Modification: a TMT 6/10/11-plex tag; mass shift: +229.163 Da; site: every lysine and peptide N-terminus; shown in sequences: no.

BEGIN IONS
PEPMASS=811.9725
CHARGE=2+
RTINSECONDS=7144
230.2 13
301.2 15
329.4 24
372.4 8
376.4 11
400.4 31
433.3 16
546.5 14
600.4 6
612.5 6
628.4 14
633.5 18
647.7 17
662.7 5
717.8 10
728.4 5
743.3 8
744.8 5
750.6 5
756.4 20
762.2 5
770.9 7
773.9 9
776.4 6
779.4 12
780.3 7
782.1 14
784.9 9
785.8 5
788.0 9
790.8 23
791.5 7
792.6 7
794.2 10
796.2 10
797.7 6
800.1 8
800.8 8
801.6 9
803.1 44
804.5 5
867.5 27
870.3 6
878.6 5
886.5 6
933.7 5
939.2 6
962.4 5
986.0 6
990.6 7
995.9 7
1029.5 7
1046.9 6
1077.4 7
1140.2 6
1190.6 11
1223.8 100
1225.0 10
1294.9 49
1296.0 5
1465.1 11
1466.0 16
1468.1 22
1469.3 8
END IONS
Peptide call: VAPMQSFSLGK (confidence 99%)
Mods: only the fixed ones; Molecular formula: C68[13C]8H125N15[15N]2O19S; Monoisotopic mass: 1621.9267 Da; Precursor error: +2.3 ppm; Intensity explained: 52%; Cleavages seen: 8 of 10; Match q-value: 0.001
Peak annotations: 301.2 is a1, 329.4 is b1, 372.4 is a2, 376.4 is y1, 400.4 is b2, 433.3 is y2, 546.5 is y3, 600.4 is a4, 612.5 is y9^2, 628.4 is b4, 633.5 is y4, 728.4 is a5, 756.4 is b5, 803.1 is precursor-18^2, 867.5 is y6, 990.6 is b7, 1223.8 is y9, 1294.9 is y10, 1296.0 is y10 isotope

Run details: Protease: trypsin. Mass spectrometer Orbitrap Fusion Lumos, fragmentation CID. Fragment m/z values are accurate only to about 0.5.